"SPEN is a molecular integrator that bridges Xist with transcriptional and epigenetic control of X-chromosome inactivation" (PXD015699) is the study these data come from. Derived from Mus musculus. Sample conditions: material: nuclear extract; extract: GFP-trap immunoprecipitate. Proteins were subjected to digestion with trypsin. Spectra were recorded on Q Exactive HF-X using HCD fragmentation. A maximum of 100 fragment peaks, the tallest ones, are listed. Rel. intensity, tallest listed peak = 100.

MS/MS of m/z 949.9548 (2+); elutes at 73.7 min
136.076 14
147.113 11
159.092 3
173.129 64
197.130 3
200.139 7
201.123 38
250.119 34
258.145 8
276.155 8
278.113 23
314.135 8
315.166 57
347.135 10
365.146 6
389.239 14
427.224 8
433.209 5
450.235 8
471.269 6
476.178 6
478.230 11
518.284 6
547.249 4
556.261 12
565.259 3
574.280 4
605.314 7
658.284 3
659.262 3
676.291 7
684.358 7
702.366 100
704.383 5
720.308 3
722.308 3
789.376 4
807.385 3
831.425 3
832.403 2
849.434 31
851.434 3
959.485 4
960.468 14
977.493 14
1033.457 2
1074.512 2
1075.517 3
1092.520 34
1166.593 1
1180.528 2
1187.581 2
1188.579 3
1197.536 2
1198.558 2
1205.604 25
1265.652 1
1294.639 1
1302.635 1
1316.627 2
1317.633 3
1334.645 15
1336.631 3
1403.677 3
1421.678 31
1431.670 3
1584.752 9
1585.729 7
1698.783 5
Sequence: SINYSELDQFPSELEK
Certainty: 0.99
Competing matches: -
PTMs: none
Taxon: Mus musculus
Observed mass: 1897.895 Da
Peak annotations:
* 147.113 = y1 +K
* 276.155 = y2 +E
* 389.239 = y3 +L
* 518.284 = y4 +E
* 605.314 = y5 +S
* 702.366 = y6 +P
* 849.434 = y7 +F
* 977.493 = y8 +Q
* 1092.520 = y9 +D
* 1205.604 = y10 +L
* 1334.645 = y11 +E
* 1421.678 = y12 +S
* 1584.752 = y13 +Y
* 1698.783 = y14 +N
* 201.123 = b2 +SI
* 315.166 = b3 +N
* 478.230 = b4 +Y
* 565.259 = b5 +S
* 807.385 = b7 +EL
* 1197.536 = b10 +DQF
* 258.145 = y2-H2O
* 684.358 = y6-H2O
* 831.425 = y7-H2O
* 832.403 = y7-NH3
* 959.485 = y8-H2O
* 960.468 = y8-NH3
* 1074.512 = y9-H2O
* 1188.579 = y10-NH3
* 1316.627 = y11-H2O
* 1403.677 = y12-H2O
* 547.249 = b5-H2O
* 676.291 = b6-H2O
* 789.376 = b7-H2O
* 173.129 = a2
* 450.235 = a4
* 250.119 = NY-CO internal
* 278.113 = NY internal
* 314.135 = PSE internal
* 347.135 = NYS-H2O internal
* 365.146 = NYS internal
* 556.261 = PSELE internal
* 136.076 = imm(Y)
* 1317.633 = y11-H2O isotope